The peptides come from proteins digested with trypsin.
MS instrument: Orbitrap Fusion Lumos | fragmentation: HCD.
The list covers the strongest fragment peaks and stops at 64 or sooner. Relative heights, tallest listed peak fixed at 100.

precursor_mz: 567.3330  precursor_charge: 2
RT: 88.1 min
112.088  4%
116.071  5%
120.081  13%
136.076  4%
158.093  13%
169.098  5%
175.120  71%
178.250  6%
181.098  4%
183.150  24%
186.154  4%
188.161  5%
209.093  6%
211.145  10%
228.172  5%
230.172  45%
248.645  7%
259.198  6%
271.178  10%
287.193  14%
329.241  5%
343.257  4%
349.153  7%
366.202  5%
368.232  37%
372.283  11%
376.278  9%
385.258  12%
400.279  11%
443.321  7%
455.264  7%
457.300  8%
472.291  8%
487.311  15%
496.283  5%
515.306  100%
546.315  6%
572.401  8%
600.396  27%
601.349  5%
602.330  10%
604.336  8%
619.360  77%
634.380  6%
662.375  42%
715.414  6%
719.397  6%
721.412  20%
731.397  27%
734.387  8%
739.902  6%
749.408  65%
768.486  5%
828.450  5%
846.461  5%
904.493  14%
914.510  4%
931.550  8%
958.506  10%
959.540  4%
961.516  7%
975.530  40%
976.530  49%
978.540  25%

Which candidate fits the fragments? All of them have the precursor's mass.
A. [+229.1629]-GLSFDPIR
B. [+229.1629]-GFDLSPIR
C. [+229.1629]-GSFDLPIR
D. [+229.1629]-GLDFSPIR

Candidate D, [+229.1629]-GLDFSPIR. Matched ions (b and y): 10 for A, 8 for B, 6 for C and 12 for D.

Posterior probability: 99%
Annotated peaks:
- 112.088: Imm-R-NH3
- 120.081: Imm-F
- 158.093: y1-NH3
- 175.120: y1
- 183.150: int(PI-CO)
- 211.145: int(PI)
- 230.172: whole tag
- 259.198: a1
- 271.178: y2-NH3
- 287.193: b1
- 368.232: y3-NH3
- 372.283: a2
- 385.258: y3
- 400.279: b2
- 455.264: y4-NH3
- 472.291: y4
- 487.311: a3
- 515.306: b3
- 601.349: y5-H2O
- 602.330: y5-NH3
- 619.360: y5
- 634.380: a4
- 662.375: b4
- 721.412: a5
- 731.397: b5-H2O
- 734.387: y6
- 749.408: b5
- 828.450: b6-H2O
- 846.461: b6
- 931.550: a7
- 959.540: b7